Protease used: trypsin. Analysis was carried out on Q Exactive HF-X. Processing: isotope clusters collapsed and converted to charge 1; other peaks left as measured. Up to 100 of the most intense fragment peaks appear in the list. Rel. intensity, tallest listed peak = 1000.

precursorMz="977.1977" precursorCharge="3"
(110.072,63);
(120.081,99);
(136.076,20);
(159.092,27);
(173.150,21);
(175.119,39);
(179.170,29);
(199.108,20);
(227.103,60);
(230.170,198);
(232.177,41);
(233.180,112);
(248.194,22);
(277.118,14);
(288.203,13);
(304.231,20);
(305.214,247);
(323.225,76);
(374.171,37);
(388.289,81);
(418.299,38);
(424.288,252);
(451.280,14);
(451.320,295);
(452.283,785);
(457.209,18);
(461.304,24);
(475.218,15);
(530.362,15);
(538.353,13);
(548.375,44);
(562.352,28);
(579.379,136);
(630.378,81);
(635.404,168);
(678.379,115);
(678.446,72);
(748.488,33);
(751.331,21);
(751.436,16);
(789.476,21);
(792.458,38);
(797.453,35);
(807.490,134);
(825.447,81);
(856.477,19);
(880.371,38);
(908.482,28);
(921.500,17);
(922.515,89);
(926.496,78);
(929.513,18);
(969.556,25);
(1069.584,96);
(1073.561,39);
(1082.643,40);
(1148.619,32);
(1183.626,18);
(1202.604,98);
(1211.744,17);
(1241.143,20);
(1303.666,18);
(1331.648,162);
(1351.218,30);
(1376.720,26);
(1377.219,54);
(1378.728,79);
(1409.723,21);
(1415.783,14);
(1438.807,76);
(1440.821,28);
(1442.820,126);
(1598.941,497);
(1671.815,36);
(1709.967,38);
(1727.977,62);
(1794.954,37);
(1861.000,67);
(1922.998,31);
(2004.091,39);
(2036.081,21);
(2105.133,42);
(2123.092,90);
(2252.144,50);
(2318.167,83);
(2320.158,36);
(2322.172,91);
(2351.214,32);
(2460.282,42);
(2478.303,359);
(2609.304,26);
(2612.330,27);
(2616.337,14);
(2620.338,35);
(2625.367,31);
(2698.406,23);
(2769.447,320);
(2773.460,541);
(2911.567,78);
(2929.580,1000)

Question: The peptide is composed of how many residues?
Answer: It has 16 residues.

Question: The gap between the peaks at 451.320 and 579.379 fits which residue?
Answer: The residue mass of glutamine (Q) is 128.059, which matches the gap of 128.059.

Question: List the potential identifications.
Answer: [TMTpro]-FPEFTFEEPK[TMTpro]FDEVQK[TMTpro] 99%

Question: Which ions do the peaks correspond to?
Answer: 2929.580 (p), 452.283 (b1), 1598.941 (y8), 2478.303 (y15), 451.320 (y1), 424.288 (a1), 305.214 (whole tag), 1331.648 (b8), 579.379 (y2), 807.490 (y4), 678.379 (b3), 120.081 (immonium F), 1202.604 (b7), 1069.584 (y6), 2123.092 (b12), 922.515 (y5), 825.447 (b4), 926.496 (b5), 678.446 (y3), 1861.000 (b10), 1727.977 (y9), 227.103 (int. PE), 2252.144 (b13), 2105.133 (y12), 2460.282 (y15-18), 1073.561 (b6), 2004.091 (y11), 792.458 (int. PK[TMTpro]FD), 1709.967 (y9-18), 374.171 (int. PEF), 797.453 (a4), 2351.214 (b14), 562.352 (y2-17), 908.482 (b5-18), 789.476 (y4-18), 751.331 (int. PEFTFE), 199.108 (int. PE-28), 1303.666 (a8), 921.500 (int. PK[TMTpro]FDE), 530.362 (int. PK[TMTpro]), 475.218 (int. PEFT), 277.118 (int. EF)

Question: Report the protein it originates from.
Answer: ATP synthase-coupling factor 6, mitochondrial (ATP5PF, A0A9F2QYF5), residues 92 to 107.